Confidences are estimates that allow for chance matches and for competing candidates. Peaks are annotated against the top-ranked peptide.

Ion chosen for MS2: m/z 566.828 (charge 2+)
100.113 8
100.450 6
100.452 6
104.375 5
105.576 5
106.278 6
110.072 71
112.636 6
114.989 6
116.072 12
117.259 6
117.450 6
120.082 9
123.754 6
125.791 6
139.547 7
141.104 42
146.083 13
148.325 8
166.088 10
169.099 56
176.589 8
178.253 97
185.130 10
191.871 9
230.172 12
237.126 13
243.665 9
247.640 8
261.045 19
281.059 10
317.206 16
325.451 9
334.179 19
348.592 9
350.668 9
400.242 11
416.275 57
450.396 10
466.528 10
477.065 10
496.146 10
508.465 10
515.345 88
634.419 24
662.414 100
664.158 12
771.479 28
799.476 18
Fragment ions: 166.088: y(1), 237.126: y(2), 334.179: y(3), 317.206: b(1), 416.275: b(2), 515.345: b(3), 662.414: b(4), 799.476: b(5), 400.242: b(5)++, 634.419: a(4), 771.479: a(5), 141.104: int(PA-CO), 169.099: int(PA), 110.072: imm H, 120.082: imm F, 230.172: cleaved tag
Call: (+229.16)-SVVFHPAF
Certainty: near certain, 99%
Competing matches: -
Modifications: a TMT 6/10/11-plex tag on the N-terminus
Intensity explained: 61%
Bonds covered: 7 of 7
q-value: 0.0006
Taxon: Desulfitobacterium hafniense
Precursor neutral mass: 1131.641 Da
Residues whose order the peaks leave open: none

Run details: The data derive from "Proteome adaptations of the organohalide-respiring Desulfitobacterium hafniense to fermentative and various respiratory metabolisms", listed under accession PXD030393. Sample: Desulfitobacterium hafniense DCB-2. Protease used: trypsin. Mass spectrometer: Orbitrap Fusion Lumos. Fragmentation method: HCD.